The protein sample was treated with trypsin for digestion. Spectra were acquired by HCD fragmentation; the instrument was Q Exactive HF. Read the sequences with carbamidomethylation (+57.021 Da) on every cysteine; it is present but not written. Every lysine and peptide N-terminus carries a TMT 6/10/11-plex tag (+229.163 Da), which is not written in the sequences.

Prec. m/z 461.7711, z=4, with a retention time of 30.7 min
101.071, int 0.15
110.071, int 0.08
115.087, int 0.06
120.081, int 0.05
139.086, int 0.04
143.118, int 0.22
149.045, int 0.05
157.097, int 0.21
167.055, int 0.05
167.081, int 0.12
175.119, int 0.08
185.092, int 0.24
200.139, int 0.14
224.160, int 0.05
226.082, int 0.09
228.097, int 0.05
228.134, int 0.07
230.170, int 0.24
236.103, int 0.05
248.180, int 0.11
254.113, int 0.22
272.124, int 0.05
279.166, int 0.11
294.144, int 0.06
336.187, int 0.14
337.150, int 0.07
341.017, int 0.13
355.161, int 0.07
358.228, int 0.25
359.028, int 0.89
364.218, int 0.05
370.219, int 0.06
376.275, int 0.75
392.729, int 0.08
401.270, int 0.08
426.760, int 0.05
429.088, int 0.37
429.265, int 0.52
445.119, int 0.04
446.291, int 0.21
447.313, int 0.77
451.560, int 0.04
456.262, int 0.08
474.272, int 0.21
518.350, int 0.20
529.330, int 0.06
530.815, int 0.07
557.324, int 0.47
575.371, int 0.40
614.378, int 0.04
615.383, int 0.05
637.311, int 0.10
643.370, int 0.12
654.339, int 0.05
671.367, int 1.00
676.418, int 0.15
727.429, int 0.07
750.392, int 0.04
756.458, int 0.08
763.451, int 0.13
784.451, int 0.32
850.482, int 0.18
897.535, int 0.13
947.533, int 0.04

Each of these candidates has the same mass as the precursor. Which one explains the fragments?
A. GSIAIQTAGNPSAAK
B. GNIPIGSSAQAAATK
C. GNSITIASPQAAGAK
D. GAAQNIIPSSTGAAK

It is D, GAAQNIIPSSTGAAK. Per candidate, the matched b and y ions number 4 for A, 1 for B, 4 for C and 17 for D.

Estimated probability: 99%
Marked peaks:
m/z 671.367: b5
m/z 447.313: y2
m/z 376.275: y1
m/z 429.265: b3
m/z 557.324: b4
m/z 575.371: y4
m/z 784.451: b6
m/z 358.228: b2
m/z 185.092: internal PS
m/z 230.170: intact tag
m/z 254.113: internal PSS-H2O
m/z 157.097: internal PS-CO
m/z 474.272: y8++
m/z 518.350: y3
m/z 850.482: y7
m/z 101.071: imm. Q
m/z 676.418: y5
m/z 200.139: internal NI-CO
m/z 897.535: b7
m/z 763.451: y6
m/z 167.081: internal PS-H2O
m/z 643.370: a5
m/z 401.270: a3
m/z 756.458: a6
m/z 228.134: internal NI
m/z 530.815: y9++
m/z 529.330: a4
m/z 224.160: y2++
m/z 654.339: b5-NH3
m/z 272.124: internal PSS
m/z 947.533: y8